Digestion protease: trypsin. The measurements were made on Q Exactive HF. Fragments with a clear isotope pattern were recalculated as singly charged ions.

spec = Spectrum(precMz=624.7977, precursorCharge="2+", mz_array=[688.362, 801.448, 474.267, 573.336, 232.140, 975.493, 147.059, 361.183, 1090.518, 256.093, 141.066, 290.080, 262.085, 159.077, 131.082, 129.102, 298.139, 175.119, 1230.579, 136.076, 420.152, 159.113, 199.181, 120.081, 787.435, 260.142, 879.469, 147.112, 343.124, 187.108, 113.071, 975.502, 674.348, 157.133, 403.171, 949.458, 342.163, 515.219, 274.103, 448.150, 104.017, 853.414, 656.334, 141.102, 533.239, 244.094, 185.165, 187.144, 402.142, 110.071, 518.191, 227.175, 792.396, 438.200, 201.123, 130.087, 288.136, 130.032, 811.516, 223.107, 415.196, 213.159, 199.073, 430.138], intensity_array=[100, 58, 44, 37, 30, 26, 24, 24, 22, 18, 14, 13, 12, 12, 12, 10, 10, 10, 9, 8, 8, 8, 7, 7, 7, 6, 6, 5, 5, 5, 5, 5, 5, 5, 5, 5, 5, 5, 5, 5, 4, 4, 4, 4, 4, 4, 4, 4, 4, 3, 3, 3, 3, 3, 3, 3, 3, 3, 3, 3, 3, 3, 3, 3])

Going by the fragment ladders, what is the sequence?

The precursor sits at m/z 624.7977 with charge 2+, so the neutral mass is 1247.581 Da.

y-ion ladder, read starting at the C-terminus, from H2O plus a proton (19.018):
y1 175.119: +156.101 = R
y2 232.140: +57.021 = G
y3 361.183: +129.043 = E
y4 474.267: +113.084 = L/I
y5 573.336: +99.069 = V
y6 688.362: +115.026 = D
y7 801.448: +113.086 = L/I
y ion 975.493: +174.045 = tentatively S + S
y ion 1090.518: +115.025 = D
Going from the last y ion to the whole peptide (MH+): 158.07 = a gap (could be A + S, or G + T, in either order)

b ladder, starting at 1.007 for a proton, read from the N-terminus:
b2 159.077: +158.070 = a gap (could be A + S, or G + T, in either order)
b3 274.103: +115.026 = D
b ion 448.150: +174.047 = tentatively S + S

Reading, N- to C-terminus: [158.070 Da]D[174.047 Da]LDVLEGR (unresolved stretches are given as masses). Read L as L or I.

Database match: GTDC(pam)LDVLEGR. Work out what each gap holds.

GT weighs 158.069, for the gap of 158.070.
C(pam) weighs 174.046, for the gap of 174.047.
Total: 1247.582 Da calculated, 1247.581 Da from the precursor.

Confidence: high, 90%
Ion assignments: {"131.082": "a2", "141.066": "b2-H2O", "159.077": "b2", "175.119": "y1", "185.165": "internal VL-CO", "213.159": "internal VL", "232.140": "y2", "256.093": "b3-H2O", "260.142": "internal C(pam)L-CO", "262.085": "internal DC(pam)-CO", "274.103": "b3", "288.136": "internal C(pam)L", "290.080": "internal DC(pam)", "361.183": "y3", "420.152": "a4", "430.138": "b4-H2O", "448.150": "b4", "474.267": "y4", "518.191": "internal DC(pam)LD", "573.336": "y5", "688.362": "y6", "801.448": "y7", "975.493": "y8", "1090.518": "y9"}